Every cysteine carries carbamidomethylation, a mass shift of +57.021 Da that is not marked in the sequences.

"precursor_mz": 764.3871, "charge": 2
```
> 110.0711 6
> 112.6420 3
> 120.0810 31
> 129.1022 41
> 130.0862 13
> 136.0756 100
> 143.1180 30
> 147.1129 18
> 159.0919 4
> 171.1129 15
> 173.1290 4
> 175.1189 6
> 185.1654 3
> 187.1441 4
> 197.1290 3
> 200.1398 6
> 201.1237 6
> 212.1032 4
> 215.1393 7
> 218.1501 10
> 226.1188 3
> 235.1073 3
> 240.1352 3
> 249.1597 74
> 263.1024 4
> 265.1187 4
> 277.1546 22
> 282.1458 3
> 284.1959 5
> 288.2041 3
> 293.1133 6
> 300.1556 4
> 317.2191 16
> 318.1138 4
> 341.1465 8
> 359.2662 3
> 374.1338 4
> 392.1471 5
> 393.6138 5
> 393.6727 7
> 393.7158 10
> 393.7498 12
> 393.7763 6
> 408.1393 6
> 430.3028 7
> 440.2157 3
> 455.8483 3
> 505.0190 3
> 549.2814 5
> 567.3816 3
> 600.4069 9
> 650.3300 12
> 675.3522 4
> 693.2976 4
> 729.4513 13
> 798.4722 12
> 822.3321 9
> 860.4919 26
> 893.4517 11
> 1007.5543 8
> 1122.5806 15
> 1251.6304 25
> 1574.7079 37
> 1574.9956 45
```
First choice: LYEDFMEGLIVAK
Match probability: 90%
Formula: C71H110N14O21S | Precursor mass error: -6.2 ppm | Share of listed intensity explained: 68% | Protein: PDZ domain-containing protein (A0A3Q0KKX8) | Position in protein: 20-32 | Residues the ladder does not order: L1-Y2, G8-L9
Fragment assignments:
```
> 110.0711 6 "?"
> 112.6420 3 "?"
> 120.0810 31 "imm. F"
> 129.1022 41 "y1-H2O"
> 130.0862 13 "y1-NH3"
> 136.0756 100 "imm. Y"
> 143.1180 30 "int GL-CO"
> 147.1129 18 "y1"
> 159.0919 4 "?"
> 171.1129 15 "int GL"
> 173.1290 4 "?"
> 175.1189 6 "?"
> 185.1654 3 "?"
> 187.1441 4 "?"
> 197.1290 3 "?"
> 200.1398 6 "y2-H2O"
> 201.1237 6 "y2-NH3"
> 212.1032 4 "?"
> 215.1393 7 "?"
> 218.1501 10 "y2"
> 226.1188 3 "?"
> 235.1073 3 "int DF-CO"
> 240.1352 3 "?"
> 249.1597 74 "a2"
> 263.1024 4 "int DF"
> 265.1187 4 "int YE-CO"
> 277.1546 22 "b2"
> 282.1458 3 "int EGL-H2O"
> 284.1959 5 "int GLI"
> 288.2041 3 "?"
> 293.1133 6 "int YE"
> 300.1556 4 "int EGL"
> 317.2191 16 "y3"
> 318.1138 4 "int MEG"
> 341.1465 8 "?"
> 359.2662 3 "?"
> 374.1338 4 "int EDF-H2O"
> 392.1471 5 "int EDF"
> 393.6138 5 "?"
> 393.6727 7 "?"
> 393.7158 10 "?"
> 393.7498 12 "?"
> 393.7763 6 "?"
> 408.1393 6 "int YED"
> 430.3028 7 "y4"
> 440.2157 3 "?"
> 455.8483 3 "?"
> 505.0190 3 "?"
> 549.2814 5 "?"
> 567.3816 3 "?"
> 600.4069 9 "y6"
> 650.3300 12 "?"
> 675.3522 4 "?"
> 693.2976 4 "?"
> 729.4513 13 "y7"
> 798.4722 12 "?"
> 822.3321 9 "?"
> 860.4919 26 "y8"
> 893.4517 11 "?"
> 1007.5543 8 "y9"
> 1122.5806 15 "y10"
> 1251.6304 25 "y11"
> 1574.7079 37 "?"
> 1574.9956 45 "?"
```

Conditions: Material from Schistosoma mansoni was analysed. Conditions of this sample: material: esophageal fragment; time: adult, 45 days after mouse infection. For digestion, trypsin was used.